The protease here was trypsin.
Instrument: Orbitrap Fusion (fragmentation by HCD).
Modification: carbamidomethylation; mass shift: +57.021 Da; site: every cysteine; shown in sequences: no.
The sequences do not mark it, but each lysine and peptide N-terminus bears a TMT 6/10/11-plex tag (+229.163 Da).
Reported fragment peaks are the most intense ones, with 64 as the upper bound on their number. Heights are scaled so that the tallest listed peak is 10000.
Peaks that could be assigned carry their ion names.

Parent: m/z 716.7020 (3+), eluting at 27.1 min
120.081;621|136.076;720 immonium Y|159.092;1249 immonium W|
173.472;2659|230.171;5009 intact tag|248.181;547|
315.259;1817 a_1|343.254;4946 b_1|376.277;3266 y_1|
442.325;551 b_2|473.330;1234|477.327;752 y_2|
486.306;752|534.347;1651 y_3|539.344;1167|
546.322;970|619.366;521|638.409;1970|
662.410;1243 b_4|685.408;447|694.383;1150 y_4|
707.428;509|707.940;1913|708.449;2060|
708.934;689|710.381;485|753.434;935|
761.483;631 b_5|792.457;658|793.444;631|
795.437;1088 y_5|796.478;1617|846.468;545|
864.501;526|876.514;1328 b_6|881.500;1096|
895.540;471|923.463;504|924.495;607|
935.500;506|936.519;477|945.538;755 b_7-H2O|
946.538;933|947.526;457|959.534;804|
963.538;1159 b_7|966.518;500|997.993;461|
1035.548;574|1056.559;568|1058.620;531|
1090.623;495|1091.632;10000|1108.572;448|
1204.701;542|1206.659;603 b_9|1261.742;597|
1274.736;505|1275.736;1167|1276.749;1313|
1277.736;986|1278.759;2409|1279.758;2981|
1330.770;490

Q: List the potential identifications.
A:
1. LVYGVDSWGM(+15.99)TCGTK [99%]